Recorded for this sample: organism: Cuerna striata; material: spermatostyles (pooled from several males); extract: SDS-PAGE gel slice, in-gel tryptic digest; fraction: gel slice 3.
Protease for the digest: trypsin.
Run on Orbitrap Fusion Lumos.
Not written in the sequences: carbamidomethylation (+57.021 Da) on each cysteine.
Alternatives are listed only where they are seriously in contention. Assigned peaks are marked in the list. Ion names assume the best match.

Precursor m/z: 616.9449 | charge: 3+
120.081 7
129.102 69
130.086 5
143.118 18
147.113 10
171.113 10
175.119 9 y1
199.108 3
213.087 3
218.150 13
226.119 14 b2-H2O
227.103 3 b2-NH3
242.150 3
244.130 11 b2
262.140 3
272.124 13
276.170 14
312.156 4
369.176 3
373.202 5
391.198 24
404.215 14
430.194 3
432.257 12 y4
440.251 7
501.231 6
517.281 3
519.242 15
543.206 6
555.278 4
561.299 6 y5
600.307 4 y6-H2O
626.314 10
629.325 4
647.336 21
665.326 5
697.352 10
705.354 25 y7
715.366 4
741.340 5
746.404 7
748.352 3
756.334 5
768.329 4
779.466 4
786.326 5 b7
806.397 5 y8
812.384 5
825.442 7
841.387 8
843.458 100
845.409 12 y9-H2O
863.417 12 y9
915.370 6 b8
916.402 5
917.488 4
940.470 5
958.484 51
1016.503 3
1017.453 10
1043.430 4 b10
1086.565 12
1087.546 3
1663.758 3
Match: KDPQSDDEAGTSGEASVR
Certainty: 99%
Other contenders: -
PTMs: none | Monoisotopic mass: 1847.8133 Da | Mass error: -0.2 ppm | Cleavages seen: 9 of 17 | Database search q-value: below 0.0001 | From protein: Uncharacterized protein (g.24524, A0A1B6FXI1) | Location: 6-23 | Residues whose order the peaks leave open: K1-D2, P3-D7, S12-G13, A15-V17
Likely co-fragmented peptide: FKDPVKDGEAK, 2+, precursor 617.33. Ions: 147.113 y1 | 218.150 y2 | 276.170 b2 | 391.198 b3 | 404.215 y4 | 519.242 y5 | 647.336 y6 | 746.404 y7 | 843.458 y8 | 958.484 y9 | 1016.503 b9 | 1087.546 b10